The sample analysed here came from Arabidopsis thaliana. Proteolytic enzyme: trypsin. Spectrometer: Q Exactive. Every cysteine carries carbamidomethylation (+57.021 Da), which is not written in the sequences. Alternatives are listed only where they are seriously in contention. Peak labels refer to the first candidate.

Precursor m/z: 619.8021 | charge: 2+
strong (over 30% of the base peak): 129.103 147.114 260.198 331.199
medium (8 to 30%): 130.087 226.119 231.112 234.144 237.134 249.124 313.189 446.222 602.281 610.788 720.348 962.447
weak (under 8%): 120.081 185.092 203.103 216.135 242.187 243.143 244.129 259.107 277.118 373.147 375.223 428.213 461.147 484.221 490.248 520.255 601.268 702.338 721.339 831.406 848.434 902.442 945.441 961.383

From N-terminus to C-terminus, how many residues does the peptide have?
The peptide is 10 residues long.

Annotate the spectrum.
mz,ion
147.114,y(1)
260.198,y(2)
375.223,y(3)
490.248,y(4)
720.348,y(6)
848.434,y(7)
277.118,b(2)
129.103,y(1)-H2O
130.087,y(1)-NH3
242.187,y(2)-H2O
702.338,y(6)-H2O
831.406,y(7)-NH3
945.441,y(8)-NH3
259.107,b(2)-H2O
373.147,b(3)-H2O
961.383,b(8)-H2O
249.124,a(2)
610.788,precursor-H2O^2
243.143,internal NK
120.081,Imm-F

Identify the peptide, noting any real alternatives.
EFNKTEDDLK
Posterior probability: 99%

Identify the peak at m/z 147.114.
The ion observed at m/z 147.114 is y(1). It represents the last residue (K), charge 1+.

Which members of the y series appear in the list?
y1, y2, y3, y4, y6 and y7.

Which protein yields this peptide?
26S proteasome regulatory subunit 10B homolog A (RPT4A, Q9SEI3), residues 45 to 54 (other genes whose proteins hold it: 4).

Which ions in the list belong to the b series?
b2.